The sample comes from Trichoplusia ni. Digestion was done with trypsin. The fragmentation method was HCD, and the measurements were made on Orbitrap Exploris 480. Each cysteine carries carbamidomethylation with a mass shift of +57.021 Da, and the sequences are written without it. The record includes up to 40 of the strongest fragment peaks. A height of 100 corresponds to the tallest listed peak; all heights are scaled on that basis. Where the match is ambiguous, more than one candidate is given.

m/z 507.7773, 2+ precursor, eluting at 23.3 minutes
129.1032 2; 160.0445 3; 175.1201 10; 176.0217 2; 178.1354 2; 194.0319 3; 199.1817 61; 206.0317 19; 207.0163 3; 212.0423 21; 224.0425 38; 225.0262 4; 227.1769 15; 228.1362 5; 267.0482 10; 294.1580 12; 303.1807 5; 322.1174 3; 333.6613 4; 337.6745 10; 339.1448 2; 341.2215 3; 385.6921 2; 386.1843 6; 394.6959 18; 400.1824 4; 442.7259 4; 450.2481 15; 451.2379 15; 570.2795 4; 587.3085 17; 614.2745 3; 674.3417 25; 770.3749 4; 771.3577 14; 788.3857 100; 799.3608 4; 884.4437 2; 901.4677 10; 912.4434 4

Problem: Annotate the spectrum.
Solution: 175.1201 = y1; 303.1807 = y2; 450.2481 = y3; 587.3085 = y4; 294.1580 = y4^2; 674.3417 = y5; 337.6745 = y5^2; 788.3857 = y6; 394.6959 = y6^2; 901.4677 = y7; 451.2379 = y7^2; 227.1769 = b2; 341.2215 = b3; 570.2795 = y4-NH3; 770.3749 = y6-H2O; 771.3577 = y6-NH3; 385.6921 = y6-H2O^2; 386.1843 = y6-NH3^2; 884.4437 = y7-NH3; 442.7259 = y7-NH3^2; 199.1817 = a2; 228.1362 = int. IN; 339.1448 = int. NSH

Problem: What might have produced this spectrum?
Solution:
1. LINSHFQR (0.99)

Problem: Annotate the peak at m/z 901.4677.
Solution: That's y7 at m/z 901.4677, in other words the last 7 residues (INSHFQR), charge 1+.